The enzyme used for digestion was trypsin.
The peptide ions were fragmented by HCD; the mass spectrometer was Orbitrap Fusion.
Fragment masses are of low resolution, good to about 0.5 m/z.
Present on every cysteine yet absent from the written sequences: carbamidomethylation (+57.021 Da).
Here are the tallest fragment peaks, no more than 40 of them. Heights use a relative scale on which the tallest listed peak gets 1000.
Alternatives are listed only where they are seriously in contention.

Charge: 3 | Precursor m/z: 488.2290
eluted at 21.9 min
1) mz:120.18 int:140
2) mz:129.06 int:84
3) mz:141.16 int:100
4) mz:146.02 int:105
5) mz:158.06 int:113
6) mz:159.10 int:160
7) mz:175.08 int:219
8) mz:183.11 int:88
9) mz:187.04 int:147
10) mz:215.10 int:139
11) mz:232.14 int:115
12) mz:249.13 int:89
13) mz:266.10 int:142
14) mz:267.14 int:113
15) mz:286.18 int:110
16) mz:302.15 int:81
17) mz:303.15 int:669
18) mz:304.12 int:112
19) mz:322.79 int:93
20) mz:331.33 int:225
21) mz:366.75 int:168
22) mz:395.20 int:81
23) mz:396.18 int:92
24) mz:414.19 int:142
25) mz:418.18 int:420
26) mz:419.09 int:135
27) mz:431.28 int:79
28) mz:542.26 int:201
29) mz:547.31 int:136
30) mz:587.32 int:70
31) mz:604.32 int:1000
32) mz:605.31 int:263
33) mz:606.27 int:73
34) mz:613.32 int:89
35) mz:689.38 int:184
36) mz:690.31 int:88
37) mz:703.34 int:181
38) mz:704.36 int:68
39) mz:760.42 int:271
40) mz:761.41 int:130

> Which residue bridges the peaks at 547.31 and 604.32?
The difference is 57.01, which corresponds to glycine (G), residue mass 57.02.

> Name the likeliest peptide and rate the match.
FEHQFAVGEDAGR (0.99)

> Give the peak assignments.
175.08  y1 +R
232.14  y2 +G
303.15  y3 +A
418.18  y4 +D
547.31  y5 +E
604.32  y6 +G
703.34  y7 +V
414.19  b3 +FEH
542.26  b4 +Q
689.38  b5 +F
760.42  b6 +A
158.06  y1-NH3
215.10  y2-NH3
286.18  y3-NH3
587.32  y6-NH3
396.18  b3-H2O
249.13  a2
120.18  immonium F
419.09  y4+i
605.31  y6+i
690.31  b5+i
704.36  y7+i
761.41  b6+i

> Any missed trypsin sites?
There are none.